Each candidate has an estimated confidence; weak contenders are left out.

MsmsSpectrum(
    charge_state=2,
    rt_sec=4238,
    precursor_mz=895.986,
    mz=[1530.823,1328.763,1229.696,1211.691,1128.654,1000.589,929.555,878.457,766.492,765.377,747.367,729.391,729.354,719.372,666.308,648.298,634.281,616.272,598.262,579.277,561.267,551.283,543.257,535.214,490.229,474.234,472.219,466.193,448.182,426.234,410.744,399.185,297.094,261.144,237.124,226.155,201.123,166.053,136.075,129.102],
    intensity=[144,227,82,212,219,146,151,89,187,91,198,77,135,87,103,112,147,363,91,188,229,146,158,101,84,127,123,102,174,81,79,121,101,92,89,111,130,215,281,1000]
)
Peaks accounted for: 261.144 y2, 766.492 b7, 929.555 b8, 1000.589 b9, 1128.654 b10, 1229.696 b11, 1328.763 b12, 1530.823 b14, 1211.691 b11-H2O, 136.075 Y immonium
Shortlist:
#1 RVGLNLLYAQTVSDIE (prob. 90%)
Mods: none
Formula: C79H131N21O26
Bond coverage: 7 of 15
Protein's organism: Homo sapiens
Order taken from the database: R1-L7, S13-D14, I15-E16
Likely interfering peptide: SSFSGISVL, charge 1, m/z 896.47; its peaks: 466.193 b5, 579.277 b6, 666.308 b7, 765.377 b8

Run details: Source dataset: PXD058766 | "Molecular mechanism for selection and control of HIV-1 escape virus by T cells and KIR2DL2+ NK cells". The study covers Homo sapiens and Human immunodeficiency virus 1. A protease was not used on the sample before the peptides were measured. Data acquired on Q Exactive HF.